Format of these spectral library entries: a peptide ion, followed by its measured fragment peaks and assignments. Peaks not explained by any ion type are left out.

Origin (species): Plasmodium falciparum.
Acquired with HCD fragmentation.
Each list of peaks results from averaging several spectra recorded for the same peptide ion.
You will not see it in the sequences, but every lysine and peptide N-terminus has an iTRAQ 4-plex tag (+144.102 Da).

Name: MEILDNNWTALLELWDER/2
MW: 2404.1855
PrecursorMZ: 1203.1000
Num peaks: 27
145.108 18 cleaved tag
175.119 25 y1
248.156 10 a1
276.150 17 b1
304.162 100 y2
377.198 11 a2
405.192 93 b2
419.188 17 y3
490.282 23 a3
518.276 100 b3
605.267 17 y4
631.361 37 b4
718.351 27 y5
746.388 58 b5
847.395 19 y6
860.431 18 b6
957.450 5 b7-17
960.477 27 y7
974.475 16 b7
1073.564 17 y8
1144.598 22 y9
1160.545 10 b8
1194.588 10 precursor-17^2
1195.087 16 precursor-17^2+i
1245.646 25 y10
1431.719 9 y11
1659.804 11 y13
Confidence: secure, 99%

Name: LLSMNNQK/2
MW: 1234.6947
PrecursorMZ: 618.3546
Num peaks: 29
145.108 100 cleaved tag
230.199 29 a1
258.194 53 b1
291.216 84 y1
371.278 16 b2
401.264 10 y2-18
402.247 23 y2-17
419.275 18 y2
430.315 5 a3
440.300 31 b3-18
458.311 23 b3
516.291 7 y3-17
533.318 29 y3
561.355 5 a4
571.341 12 b4-18
589.351 6 b4
609.350 14 precursor-18^2
609.844 39 precursor-17^2
630.334 14 y4-17
647.361 43 y4
703.394 11 b5
778.401 29 y5
817.440 9 b6
847.421 7 y6-18
848.409 17 y6-17
865.434 74 y6
945.497 5 b7
961.495 17 y7-17
978.518 65 y7
Confidence: secure, 99%

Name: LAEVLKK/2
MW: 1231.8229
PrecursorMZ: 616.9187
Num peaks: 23
145.109 39 cleaved tag
230.198 8 a1
258.193 14 b1
291.215 97 y1
329.231 7 b2
386.288 6 int. LK
388.289 11 y4^2
430.279 14 a3
452.806 7 y5^2
458.273 89 b3
471.816 13 b6^2
488.325 16 y6^2
529.346 12 a4
557.341 67 b4
563.412 100 y2
614.398 9 int. EVLK
670.426 18 b5
676.495 96 y3
775.565 59 y4
886.595 7 y5-18
904.606 30 y5
942.624 20 b6
975.644 70 y6
Confidence: secure, 99%